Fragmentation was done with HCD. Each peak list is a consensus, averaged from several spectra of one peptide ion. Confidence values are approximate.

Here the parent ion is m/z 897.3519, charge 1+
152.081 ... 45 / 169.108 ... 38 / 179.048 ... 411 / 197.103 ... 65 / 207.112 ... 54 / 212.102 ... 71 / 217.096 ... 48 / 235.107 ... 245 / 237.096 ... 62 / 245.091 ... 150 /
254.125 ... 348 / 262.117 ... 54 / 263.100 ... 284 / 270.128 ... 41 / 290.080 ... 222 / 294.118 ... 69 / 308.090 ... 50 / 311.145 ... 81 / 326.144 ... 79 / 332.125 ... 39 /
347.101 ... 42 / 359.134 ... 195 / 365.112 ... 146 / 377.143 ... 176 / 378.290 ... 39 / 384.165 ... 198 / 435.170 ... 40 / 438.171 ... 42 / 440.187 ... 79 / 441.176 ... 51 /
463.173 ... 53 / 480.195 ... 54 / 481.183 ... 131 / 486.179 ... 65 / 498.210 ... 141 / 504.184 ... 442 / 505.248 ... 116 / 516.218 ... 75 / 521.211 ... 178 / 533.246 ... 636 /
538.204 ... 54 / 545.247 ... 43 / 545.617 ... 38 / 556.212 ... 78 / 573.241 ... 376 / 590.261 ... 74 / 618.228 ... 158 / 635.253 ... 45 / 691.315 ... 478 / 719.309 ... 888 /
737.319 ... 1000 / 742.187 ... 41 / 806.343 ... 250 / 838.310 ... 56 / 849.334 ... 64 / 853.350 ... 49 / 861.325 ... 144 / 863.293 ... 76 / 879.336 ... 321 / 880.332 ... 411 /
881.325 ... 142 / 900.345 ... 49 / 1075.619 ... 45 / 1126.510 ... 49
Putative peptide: S(+27.99)FNRGEC(+57.02)
Estimated probability: 75%
Other contenders: (+27.99)-SFNRGEC(+57.02) (prob. 20%)
These differ only in where the modification sits.
Fragment ions for the first candidate: 179.048: y1 +C(+57.02); 308.090: y2 +E; 365.112: y3 +G; 521.211: y4 +R; 635.253: y5 +N; 263.100: b2 +S(+27.99)F; 377.143: b3 +N; 533.246: b4 +R; 590.261: b5 +G; 719.309: b6 +E; 290.080: y2-H2O; 347.101: y3-H2O; 504.184: y4-NH3; 618.228: y5-NH3; 516.218: b4-NH3; 573.241: b5-NH3; 235.107: a2; 505.248: a4; 691.315: a6; 879.336: prec-H2O; 262.117: internal FN